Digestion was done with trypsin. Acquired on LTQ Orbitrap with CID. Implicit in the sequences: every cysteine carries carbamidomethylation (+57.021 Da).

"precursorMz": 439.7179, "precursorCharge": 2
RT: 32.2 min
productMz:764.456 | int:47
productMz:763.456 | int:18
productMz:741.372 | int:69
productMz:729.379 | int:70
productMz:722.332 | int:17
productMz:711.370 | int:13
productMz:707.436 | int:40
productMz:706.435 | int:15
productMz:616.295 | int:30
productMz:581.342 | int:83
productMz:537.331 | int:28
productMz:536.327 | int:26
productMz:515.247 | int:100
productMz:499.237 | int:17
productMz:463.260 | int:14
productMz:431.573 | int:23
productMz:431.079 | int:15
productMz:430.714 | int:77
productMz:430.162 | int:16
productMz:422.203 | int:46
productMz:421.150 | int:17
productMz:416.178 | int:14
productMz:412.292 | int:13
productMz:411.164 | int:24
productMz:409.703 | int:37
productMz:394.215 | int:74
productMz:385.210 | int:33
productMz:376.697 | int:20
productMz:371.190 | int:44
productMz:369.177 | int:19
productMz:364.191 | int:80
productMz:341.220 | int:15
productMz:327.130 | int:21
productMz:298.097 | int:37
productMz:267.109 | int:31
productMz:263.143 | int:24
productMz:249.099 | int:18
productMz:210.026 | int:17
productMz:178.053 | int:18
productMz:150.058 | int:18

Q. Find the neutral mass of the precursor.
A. 877.421 Da, i.e. (m/z − 1.00728) × 2.

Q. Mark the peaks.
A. b(5) at 515.25; y(3) at 364.19; precursor-H2O²⁺ at 430.71; b(7) at 729.38; b(6) at 616.30; y(2) at 263.14; y(1) at 150.06; b(4) at 416.18; y(4) at 463.26; b(7)-H2O at 711.37

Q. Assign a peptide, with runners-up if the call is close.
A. ATDQVTLM
Match confidence: 95%

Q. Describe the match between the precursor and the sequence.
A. theoretical_mz=439.7180; error=-0.3 ppm.